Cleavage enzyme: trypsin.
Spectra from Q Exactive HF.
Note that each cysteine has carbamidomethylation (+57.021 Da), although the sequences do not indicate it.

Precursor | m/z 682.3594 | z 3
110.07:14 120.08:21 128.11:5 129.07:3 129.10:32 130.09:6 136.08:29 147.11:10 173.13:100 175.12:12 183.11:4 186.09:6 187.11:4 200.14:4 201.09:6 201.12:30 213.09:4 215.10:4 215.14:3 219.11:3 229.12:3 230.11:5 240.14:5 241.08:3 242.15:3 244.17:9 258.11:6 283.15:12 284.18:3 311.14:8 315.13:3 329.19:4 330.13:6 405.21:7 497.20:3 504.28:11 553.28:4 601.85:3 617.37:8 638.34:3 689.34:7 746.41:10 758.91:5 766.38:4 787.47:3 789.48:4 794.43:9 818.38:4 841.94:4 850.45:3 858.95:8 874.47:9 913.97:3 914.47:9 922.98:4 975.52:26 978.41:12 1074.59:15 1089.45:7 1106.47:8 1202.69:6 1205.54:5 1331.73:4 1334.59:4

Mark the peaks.
m/z 173.13: a2
m/z 201.12: b2
m/z 975.52: y8
m/z 1074.59: y9
m/z 175.12: y1
m/z 504.28: y4
m/z 746.41: y6
m/z 874.47: y7
m/z 914.47: y16-NH3++
m/z 794.43: y14++
m/z 617.37: y5
m/z 858.95: y15++
m/z 405.21: y3
m/z 201.09: int(EA)
m/z 258.11: int(QE)
m/z 1202.69: y10
m/z 186.09: int(AN)
m/z 230.11: int(TQ)
m/z 758.91: y13++
m/z 329.19: b3
m/z 1331.73: y11
m/z 922.98: y16++
m/z 183.11: b2-H2O
m/z 601.85: y10++
m/z 242.15: int(LQ)
m/z 850.45: y15-NH3++
m/z 913.97: y16-H2O++

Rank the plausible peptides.
- SLQEANAEKVTQEIVTER [99%]

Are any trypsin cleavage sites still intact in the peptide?
Number missed: 1, directly after K9.

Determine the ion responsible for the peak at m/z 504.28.
The annotation at m/z 504.28 is y4, which stands for the last 4 residues (VTER), charge 1+.

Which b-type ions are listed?
b2 and b3.

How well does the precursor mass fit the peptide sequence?
With a calculated m/z of 682.3552, the error comes to +6.2 ppm.